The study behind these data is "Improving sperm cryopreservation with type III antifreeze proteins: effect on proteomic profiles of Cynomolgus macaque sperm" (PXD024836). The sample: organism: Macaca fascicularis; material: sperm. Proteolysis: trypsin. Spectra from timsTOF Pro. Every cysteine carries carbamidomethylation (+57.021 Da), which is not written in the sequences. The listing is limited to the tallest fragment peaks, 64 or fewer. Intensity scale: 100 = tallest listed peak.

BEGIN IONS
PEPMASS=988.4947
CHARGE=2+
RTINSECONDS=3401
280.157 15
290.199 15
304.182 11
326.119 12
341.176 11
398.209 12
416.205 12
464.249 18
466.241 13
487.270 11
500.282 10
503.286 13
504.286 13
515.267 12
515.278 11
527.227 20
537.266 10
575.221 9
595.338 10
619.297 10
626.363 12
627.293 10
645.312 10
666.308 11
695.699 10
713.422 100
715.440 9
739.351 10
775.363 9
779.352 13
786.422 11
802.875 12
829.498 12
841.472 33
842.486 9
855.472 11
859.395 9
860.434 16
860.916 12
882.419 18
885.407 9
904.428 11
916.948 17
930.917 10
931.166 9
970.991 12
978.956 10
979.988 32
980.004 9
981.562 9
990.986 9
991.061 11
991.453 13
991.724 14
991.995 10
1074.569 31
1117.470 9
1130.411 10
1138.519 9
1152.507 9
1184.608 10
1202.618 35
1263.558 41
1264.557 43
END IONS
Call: SGLTGVEMQTMQPLTNLR
Conf.: tentative, 60%
Next best: nothing close
Neutral mass: 1974.975 Da
Fragment annotation:
  341.176 b4-H2O
  416.205 b5
  503.286 y4
  515.278 b6
  713.422 y6
  775.363 b8
  841.472 y7
  885.407 b9-H2O
  979.988 prec-NH3²⁺
  1184.608 y10-NH3
  1263.558 b12
  1264.557 b12+i